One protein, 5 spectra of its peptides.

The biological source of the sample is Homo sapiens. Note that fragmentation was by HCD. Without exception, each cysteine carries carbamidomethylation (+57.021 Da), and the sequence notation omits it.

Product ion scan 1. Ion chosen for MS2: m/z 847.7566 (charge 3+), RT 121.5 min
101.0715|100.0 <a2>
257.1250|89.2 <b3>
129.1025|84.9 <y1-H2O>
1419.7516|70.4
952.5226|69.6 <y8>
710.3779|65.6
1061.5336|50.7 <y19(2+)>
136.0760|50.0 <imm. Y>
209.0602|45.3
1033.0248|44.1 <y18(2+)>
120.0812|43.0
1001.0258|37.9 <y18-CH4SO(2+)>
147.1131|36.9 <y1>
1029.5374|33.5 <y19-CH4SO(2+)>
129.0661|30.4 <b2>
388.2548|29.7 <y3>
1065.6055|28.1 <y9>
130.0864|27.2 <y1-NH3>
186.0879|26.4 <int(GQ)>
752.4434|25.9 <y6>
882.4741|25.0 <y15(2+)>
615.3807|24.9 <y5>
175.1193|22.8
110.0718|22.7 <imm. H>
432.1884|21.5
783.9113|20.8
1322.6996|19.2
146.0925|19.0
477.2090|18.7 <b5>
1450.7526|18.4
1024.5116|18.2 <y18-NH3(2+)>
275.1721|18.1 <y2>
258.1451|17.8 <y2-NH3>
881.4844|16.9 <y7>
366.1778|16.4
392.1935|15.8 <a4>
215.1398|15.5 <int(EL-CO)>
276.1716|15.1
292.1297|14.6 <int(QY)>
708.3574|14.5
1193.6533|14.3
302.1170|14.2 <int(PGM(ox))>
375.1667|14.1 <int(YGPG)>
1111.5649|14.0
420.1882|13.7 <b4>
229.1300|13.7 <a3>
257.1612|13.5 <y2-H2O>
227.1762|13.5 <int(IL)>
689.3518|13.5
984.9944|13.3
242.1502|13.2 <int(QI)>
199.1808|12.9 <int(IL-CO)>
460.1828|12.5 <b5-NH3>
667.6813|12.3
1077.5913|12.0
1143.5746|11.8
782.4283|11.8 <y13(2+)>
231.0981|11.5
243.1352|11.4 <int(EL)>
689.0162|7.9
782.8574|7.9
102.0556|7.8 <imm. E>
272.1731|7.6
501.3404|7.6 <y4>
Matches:
- AGQYGPGM(ox)AELEQQIAEHNILQK (secure)

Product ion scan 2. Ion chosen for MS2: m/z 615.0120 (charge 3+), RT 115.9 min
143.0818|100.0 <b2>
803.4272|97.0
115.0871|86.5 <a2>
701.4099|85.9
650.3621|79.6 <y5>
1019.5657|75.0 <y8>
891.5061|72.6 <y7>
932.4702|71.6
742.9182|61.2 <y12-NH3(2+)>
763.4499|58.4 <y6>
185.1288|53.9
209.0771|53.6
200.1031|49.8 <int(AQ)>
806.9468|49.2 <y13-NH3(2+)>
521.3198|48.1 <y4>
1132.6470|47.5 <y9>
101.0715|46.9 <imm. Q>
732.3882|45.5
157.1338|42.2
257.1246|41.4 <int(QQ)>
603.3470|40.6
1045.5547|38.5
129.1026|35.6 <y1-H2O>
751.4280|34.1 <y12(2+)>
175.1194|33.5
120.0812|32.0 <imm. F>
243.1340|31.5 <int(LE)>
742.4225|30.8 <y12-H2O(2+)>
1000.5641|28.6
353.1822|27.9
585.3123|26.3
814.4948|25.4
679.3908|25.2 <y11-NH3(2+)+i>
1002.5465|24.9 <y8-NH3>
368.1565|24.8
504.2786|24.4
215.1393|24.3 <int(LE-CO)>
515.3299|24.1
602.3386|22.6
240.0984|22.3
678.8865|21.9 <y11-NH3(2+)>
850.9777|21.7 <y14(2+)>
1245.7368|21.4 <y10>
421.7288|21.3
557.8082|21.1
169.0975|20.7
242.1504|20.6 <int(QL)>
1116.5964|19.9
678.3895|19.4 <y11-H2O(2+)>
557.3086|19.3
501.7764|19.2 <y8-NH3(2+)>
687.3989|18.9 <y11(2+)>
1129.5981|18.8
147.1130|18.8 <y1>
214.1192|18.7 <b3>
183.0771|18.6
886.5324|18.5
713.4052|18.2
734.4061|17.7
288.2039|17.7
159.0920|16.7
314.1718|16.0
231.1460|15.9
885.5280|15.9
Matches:
- AAAQQQLLQQLEFARK (secure)

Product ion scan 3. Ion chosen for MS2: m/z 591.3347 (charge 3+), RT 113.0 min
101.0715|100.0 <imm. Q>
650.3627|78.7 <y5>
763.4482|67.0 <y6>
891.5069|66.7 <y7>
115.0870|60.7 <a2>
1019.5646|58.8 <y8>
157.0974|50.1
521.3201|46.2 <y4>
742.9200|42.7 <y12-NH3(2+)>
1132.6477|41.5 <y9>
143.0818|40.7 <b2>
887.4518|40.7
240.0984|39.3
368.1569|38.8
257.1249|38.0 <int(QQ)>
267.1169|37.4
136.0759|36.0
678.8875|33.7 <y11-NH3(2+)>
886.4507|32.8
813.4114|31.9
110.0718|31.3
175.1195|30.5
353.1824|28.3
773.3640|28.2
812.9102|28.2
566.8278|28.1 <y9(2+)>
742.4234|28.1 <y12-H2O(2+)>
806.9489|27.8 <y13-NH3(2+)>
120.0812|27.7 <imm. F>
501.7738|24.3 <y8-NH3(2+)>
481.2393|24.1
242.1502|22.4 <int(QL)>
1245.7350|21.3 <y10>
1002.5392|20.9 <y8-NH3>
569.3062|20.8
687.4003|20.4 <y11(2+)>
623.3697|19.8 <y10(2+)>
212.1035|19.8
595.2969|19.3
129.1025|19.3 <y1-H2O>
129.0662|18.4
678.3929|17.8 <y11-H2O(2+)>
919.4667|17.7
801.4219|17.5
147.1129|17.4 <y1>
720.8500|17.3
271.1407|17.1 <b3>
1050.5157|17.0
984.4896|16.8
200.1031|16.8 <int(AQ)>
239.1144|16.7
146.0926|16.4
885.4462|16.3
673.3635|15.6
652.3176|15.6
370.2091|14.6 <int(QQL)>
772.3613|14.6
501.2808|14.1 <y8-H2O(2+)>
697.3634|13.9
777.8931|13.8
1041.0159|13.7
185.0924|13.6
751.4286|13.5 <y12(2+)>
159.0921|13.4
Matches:
- AAQQQLLQQLEFARK (secure)
Further peaks fit a co-eluting peptide: RDSPIQCIQAIAENR/3 at m/z 590.97, with 175.1195 -> y1, 569.3062 -> b5, 673.3635 -> y6, 697.3634 -> b6, 801.4219 -> y7

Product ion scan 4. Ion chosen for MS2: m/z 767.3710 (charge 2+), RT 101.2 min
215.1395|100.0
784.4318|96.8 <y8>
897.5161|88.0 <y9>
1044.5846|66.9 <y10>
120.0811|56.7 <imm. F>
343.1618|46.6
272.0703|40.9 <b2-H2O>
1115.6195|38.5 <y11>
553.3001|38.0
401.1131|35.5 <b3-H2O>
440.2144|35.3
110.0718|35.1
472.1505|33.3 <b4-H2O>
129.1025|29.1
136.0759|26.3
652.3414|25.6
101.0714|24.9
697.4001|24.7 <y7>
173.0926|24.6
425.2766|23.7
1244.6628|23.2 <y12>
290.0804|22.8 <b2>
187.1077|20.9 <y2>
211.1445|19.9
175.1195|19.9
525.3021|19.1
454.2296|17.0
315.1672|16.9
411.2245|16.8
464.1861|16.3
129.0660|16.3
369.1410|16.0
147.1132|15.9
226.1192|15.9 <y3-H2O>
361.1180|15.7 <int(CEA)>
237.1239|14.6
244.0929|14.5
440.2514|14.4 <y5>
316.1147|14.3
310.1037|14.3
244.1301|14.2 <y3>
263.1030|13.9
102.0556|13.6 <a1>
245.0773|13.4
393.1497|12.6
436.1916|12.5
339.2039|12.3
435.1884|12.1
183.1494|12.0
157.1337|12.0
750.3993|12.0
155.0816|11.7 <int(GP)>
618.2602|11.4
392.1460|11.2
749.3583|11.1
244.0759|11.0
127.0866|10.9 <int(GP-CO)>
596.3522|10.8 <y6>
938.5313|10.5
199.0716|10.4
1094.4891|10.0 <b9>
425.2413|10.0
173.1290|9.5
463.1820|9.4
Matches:
- ECEAFLSTRPVGPA (secure)

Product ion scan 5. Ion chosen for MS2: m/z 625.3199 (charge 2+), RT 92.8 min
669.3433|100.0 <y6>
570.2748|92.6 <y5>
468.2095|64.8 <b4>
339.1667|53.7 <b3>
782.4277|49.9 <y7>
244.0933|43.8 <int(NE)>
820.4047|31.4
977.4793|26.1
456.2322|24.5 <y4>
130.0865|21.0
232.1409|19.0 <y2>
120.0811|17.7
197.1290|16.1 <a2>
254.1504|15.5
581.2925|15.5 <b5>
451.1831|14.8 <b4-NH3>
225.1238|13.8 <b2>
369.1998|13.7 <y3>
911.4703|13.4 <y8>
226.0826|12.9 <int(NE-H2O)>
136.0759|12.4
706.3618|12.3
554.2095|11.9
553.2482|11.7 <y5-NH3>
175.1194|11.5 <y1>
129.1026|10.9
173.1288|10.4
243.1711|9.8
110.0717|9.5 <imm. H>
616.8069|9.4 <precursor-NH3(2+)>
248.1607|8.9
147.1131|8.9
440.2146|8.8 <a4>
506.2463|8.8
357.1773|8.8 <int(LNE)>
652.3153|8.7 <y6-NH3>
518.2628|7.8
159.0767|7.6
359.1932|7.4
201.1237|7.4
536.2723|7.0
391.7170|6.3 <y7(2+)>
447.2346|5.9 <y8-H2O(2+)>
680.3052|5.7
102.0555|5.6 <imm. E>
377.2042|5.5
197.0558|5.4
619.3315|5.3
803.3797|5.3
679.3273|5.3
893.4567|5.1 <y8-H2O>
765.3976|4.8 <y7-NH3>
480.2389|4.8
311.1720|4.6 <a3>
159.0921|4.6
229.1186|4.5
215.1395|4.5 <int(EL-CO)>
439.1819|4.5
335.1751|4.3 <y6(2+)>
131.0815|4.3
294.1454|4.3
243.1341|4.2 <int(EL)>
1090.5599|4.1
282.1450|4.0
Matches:
- (pyro)-QLNELVNSHGR (secure)

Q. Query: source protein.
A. Envoplakin (EVPL, Q92817).